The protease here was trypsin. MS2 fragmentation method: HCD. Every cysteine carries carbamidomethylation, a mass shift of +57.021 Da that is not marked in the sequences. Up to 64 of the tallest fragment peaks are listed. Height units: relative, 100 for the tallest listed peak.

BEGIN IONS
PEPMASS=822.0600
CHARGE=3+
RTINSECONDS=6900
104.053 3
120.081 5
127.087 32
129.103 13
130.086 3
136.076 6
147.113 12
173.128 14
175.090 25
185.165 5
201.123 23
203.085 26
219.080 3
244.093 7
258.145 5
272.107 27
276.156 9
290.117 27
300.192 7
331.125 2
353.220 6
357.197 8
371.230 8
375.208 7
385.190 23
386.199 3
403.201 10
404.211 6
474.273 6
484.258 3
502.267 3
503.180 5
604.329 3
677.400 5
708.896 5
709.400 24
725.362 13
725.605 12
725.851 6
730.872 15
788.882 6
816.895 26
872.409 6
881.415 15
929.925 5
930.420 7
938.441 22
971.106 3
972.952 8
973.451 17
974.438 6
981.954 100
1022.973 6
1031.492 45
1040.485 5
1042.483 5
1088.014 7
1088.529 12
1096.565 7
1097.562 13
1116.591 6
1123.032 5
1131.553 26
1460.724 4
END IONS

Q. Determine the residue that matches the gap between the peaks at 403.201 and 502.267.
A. The residue mass of valine (V) is 99.068, which matches the gap of 99.066.

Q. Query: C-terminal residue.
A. That is lysine (K).

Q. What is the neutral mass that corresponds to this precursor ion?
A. With 1.00728 as the proton mass, (m/z − 1.00728) × 3 = 2463.158 Da.

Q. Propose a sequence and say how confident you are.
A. AMSLVSNEGDSEQNEIRSLQEK (prob. 99%)

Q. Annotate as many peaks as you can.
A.
  981.954 y17++
  1031.492 y18++
  272.107 b3-H2O
  290.117 b3
  1131.553 y20++
  203.085 b2
  816.895 y14++
  175.090 a2
  201.123 int. SL
  385.190 b4-H2O
  938.441 y16++
  973.451 y17-NH3++
  881.415 y15++
  730.872 y12++
  173.128 int. SL-CO
  129.103 y1-H2O
  147.113 y1
  403.201 b4
  276.156 y2
  972.952 y17-H2O++
  300.192 int. SLV
  375.208 a4
  930.420 y16-NH3++ 13C
  244.093 int. NE
  872.409 y15-H2O++
  1116.591 y9
  974.438 b18++
  1022.973 y18-NH3++
  404.211 y3
  474.273 a5
  258.145 y2-H2O
  929.925 y16-NH3++
  1123.032 y20-NH3++
  1460.724 y12
  502.267 b5
  386.199 y3-H2O
  604.329 y5
  219.080 int. MS
  104.053 imm(M)
  130.086 y1-NH3
  484.258 b5-H2O
  331.125 int. SNE

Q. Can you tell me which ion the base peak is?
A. m/z 981.954 represents y17++, namely the last 17 residues (SNEGDSEQNEIRSLQEK), charge 2+.

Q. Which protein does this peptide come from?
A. Inositol 1,4,5-trisphosphate-gated calcium channel ITPR2 (ITPR2, Q14571), residues 2631 to 2652.

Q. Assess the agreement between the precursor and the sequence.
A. Error +1.4 ppm vs. calculated m/z 822.0589.